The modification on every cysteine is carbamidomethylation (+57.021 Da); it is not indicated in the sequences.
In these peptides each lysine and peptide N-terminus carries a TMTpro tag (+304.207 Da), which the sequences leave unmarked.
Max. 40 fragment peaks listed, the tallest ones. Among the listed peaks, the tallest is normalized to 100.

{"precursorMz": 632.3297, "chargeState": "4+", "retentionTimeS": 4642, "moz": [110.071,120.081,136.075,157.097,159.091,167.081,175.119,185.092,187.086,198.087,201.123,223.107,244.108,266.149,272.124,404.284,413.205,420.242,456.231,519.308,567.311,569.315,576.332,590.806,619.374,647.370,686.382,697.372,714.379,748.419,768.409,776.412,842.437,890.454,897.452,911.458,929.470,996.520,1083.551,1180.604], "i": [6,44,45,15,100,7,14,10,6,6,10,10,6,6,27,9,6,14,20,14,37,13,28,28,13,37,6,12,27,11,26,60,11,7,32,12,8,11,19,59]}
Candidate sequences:
1. VDGAEWGVDLPSVEAQLGSHR 99%
Elemental formula: C104[13C]7H173N29[15N]2O36
Calculated monoisotopic mass: 2525.2835 Da
Precursor mass error: +2.4 ppm
Cleavages seen: 14 of 20
Protein: Plectin (PLEC, Q15149)
Protein positions: 676-696
Organism: Homo sapiens
Measured neutral mass: 2525.290 Da
Residues whose order the peaks leave open: W6-L10, G18-H20
Marked peaks:
175.119 → y1
456.231 → y4
569.315 → y5
697.372 → y6
768.409 → y7
897.452 → y8
996.520 → y9
1083.551 → y10
1180.604 → y11
590.806 → y11++
404.284 → b1
519.308 → b2
576.332 → b3
647.370 → b4
776.412 → b5
619.374 → a4
748.419 → a5
157.097 → int. GV
167.081 → int. PS-H2O
185.092 → int. PS
244.108 → int. WG
272.124 → int. GVD
413.205 → int. DLPS
110.071 → imm H
159.091 → imm W

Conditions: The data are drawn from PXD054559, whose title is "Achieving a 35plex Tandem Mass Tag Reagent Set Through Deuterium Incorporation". The origin of the sample is Homo sapiens. Experimental condition: material: cells. The digesting enzyme was trypsin. Precursor fragmentation: HCD.